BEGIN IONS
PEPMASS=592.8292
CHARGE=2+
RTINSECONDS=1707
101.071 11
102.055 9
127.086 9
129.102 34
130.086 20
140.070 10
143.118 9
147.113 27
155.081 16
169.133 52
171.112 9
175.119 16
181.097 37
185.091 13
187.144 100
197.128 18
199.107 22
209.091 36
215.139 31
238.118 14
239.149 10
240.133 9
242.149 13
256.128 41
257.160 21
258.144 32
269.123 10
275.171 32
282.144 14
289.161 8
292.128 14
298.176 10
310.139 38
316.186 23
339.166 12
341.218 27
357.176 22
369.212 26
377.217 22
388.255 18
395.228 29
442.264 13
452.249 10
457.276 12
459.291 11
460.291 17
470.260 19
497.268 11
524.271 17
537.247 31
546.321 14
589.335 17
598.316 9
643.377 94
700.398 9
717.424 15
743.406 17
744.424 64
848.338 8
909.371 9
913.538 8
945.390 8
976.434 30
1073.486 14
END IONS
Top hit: EPTITPSAIQK
How sure: 0.99
Error: -0.8 ppm
Explained intensity: 48%
Bond coverage: 7 of 10
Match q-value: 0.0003
Protein's organism: Phaeodactylum tricornutum
Neutral mass: 1183.644 Da
Annotated peaks: imm. Q at 101.071, a1 at 102.055, y1-H2O at 129.102, y1-NH3 at 130.086, y1 at 147.113, a2 at 199.107, b2-H2O at 209.091, int. PSA-H2O at 238.118, int. PSA at 256.128, y2-H2O at 257.160, y2-NH3 at 258.144, y2 at 275.171, int. TIT-H2O at 298.176, b3-H2O at 310.139, int. TIT at 316.186, int. TPSA at 357.176, int. PSAI at 369.212, y3 at 388.255, y4-NH3 at 442.264, y4 at 459.291, int. PSAIQ at 497.268, b5-H2O at 524.271, y5 at 546.321, y6 at 643.377, y7 at 744.424

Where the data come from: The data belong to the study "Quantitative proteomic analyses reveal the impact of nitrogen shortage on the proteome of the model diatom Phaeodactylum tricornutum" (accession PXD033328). Taxon: Phaeodactylum tricornutum. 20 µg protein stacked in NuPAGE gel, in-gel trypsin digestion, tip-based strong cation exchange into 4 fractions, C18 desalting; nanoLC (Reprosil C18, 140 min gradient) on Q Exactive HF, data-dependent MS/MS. Proteolysis: trypsin. Instrument: Q Exactive HF (fragmentation by HCD).